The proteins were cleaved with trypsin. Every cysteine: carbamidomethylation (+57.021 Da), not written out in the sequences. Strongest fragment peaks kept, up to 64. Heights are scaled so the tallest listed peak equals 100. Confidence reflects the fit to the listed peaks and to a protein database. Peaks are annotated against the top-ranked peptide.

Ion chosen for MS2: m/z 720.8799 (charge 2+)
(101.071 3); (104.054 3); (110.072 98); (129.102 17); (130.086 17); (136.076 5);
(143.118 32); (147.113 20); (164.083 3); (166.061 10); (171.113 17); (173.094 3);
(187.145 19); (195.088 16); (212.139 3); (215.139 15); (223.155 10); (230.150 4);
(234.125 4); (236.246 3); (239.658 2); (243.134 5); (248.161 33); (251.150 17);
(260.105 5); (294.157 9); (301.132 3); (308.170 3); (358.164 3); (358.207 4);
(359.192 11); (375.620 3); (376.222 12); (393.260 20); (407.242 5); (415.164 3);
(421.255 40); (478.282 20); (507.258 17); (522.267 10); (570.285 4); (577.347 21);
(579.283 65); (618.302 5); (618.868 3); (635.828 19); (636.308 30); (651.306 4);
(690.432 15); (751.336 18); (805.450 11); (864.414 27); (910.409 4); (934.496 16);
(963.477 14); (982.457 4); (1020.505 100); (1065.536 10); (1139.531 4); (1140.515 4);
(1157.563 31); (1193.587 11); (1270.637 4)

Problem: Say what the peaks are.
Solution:
mz,ion
1020.505,y9
110.072,imm H
579.283,y10^2
421.255,b4
248.161,y2
143.118,a2
1157.563,y10
636.308,y5
864.414,y7
577.347,b6
478.282,b5
393.260,a4
147.113,y1
635.828,y11^2
751.336,y6
507.258,y4
129.102,y1-H2O
171.113,b2
251.150,IH internal
130.086,y1-NH3
195.088,HG internal
934.496,b9
690.432,b7
963.477,y8
376.222,y3
1193.587,b11
805.450,b8
359.192,y3-NH3
1065.536,b10
223.155,IH-CO internal
294.157,HGV internal
407.242,VIHG internal
260.105,MQ internal
618.302,y5-H2O
230.150,y2-H2O
1270.637,y11
570.285,y10-H2O^2
1140.515,y10-NH3
1139.531,y10-H2O
358.207,y3-H2O
358.164,IDE internal
308.170,IHG internal
104.054,imm M
101.071,imm Q

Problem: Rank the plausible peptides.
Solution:
#1 AVIHGVIDEMQTK, probability 99%